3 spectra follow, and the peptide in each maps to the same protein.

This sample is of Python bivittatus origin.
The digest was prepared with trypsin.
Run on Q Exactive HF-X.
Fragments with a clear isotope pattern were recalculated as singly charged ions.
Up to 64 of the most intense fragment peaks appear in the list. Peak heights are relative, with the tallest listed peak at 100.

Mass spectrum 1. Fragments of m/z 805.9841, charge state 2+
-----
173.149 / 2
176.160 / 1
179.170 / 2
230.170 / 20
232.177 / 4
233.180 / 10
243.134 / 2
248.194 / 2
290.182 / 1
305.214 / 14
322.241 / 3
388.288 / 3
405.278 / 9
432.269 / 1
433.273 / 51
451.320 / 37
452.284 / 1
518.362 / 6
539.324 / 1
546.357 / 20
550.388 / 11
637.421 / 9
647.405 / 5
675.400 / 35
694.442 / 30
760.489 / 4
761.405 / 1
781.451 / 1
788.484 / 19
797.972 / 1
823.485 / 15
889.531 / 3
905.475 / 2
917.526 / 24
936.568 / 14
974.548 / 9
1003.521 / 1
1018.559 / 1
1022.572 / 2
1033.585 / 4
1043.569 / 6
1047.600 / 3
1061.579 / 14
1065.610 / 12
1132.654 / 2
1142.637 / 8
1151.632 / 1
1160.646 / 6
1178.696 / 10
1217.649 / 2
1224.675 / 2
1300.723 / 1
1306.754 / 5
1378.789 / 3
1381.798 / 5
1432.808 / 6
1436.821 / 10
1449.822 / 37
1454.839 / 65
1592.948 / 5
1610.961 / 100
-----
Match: (tmtpro)-QIELEGSVK(tmtpro) - very high
What each peak is:
243.134	int IE
305.214	intact tag
405.278	a1+
433.273	b1+
451.320	y1+
518.362	a2+
546.357	b2+
550.388	y2+
637.421	y3+
647.405	a3+
675.400	b3+
694.442	y4+
760.489	a4+
788.484	b4+
823.485	y5+
889.531	a5+
917.526	b5+
936.568	y6+
974.548	b6+
1033.585	a7+
1043.569	b7-H2O+
1047.600	y7-H2O+
1061.579	b7+
1065.610	y7+
1132.654	a8+
1142.637	b8-H2O+
1160.646	b8+
1178.696	y8+
1610.961	prec+

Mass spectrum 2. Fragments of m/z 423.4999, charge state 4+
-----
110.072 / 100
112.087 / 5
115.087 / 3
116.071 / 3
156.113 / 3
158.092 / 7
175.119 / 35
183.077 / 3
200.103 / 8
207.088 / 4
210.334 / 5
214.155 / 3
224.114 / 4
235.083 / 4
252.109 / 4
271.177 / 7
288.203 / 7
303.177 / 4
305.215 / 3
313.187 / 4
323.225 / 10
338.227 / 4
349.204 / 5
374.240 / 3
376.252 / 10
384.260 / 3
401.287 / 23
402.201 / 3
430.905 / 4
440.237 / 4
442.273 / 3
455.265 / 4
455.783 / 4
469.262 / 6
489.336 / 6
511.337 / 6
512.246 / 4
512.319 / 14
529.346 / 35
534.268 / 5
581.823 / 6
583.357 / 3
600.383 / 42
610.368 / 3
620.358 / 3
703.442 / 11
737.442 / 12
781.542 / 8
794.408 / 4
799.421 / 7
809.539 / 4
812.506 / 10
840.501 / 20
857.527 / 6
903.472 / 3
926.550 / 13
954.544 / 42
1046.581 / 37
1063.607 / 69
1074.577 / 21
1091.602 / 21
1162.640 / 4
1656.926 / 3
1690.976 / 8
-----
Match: (tmtpro)-RLEHNHAQLLR - very high
What each peak is:
110.072	Imm-H
112.087	Imm-R-NH3
158.092	y1-NH3+
175.119	y1+
200.103	int AQ
224.114	int HN-CO
252.109	int HN
271.177	y2-NH3+
288.203	y2+
305.215	intact tag
313.187	int AQL
384.260	y3-NH3+
401.287	y3+
430.905	b8+++
469.262	b5-NH3++
511.337	y4-H2O+
512.319	y4-NH3+
529.346	y4+
581.823	b7++
583.357	y5-NH3+
600.383	y5+
703.442	b3+
737.442	y6+
812.506	a4+
840.501	b4+
926.550	a5+
954.544	b5+
1063.607	a6+
1074.577	b6-NH3+
1091.602	b6+
1162.640	b7+
1690.976	prec+

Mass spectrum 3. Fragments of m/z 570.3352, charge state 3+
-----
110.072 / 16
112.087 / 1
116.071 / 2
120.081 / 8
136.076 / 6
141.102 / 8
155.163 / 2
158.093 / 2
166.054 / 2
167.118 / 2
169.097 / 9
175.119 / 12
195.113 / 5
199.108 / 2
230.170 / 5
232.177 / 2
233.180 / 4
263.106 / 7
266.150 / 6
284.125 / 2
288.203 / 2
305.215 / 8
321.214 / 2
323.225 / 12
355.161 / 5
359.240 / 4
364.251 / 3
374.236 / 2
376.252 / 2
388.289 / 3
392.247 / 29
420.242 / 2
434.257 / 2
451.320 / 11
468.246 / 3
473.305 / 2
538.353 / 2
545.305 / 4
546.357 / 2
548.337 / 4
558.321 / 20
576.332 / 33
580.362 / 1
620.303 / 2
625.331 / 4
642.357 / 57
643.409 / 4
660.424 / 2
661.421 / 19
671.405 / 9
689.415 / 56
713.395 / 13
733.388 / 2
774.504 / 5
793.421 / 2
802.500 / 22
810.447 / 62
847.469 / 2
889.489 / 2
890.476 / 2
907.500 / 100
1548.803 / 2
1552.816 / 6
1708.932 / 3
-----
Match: (tmtpro)-SPSLLPPAPGEAIR - very high
What each peak is:
112.087	Imm-R-NH3
141.102	int PA-CO
158.093	y1-NH3+
167.118	int PP-CO
169.097	int PA
175.119	y1+
195.113	int PP
266.150	int PPA
284.125	int PGE
288.203	y2+
305.215	intact tag
355.161	int APGE
359.240	y3+
364.251	a1+
392.247	b1+
468.246	int PGEAI
545.305	y5+
548.337	a3+
558.321	b3-H2O+
576.332	b3+
625.331	y6-NH3+
642.357	y6+
661.421	a4+
671.405	b4-H2O+
689.415	b4+
713.395	y7+
774.504	a5+
793.421	y8-NH3+
802.500	b5+
810.447	y8+
889.489	y9-H2O+
890.476	y9-NH3+
907.500	y9+

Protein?
Caveolae-associated protein 2 (CAVIN2, A0A9F2N561).

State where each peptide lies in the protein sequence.
SPSLLPPAPGEAIR (37-50), QIELEGSVK (85-93), RLEHNHAQLLR (143-153).

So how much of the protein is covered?
The peptides cover 34 of the 420 residues, i.e. 8%.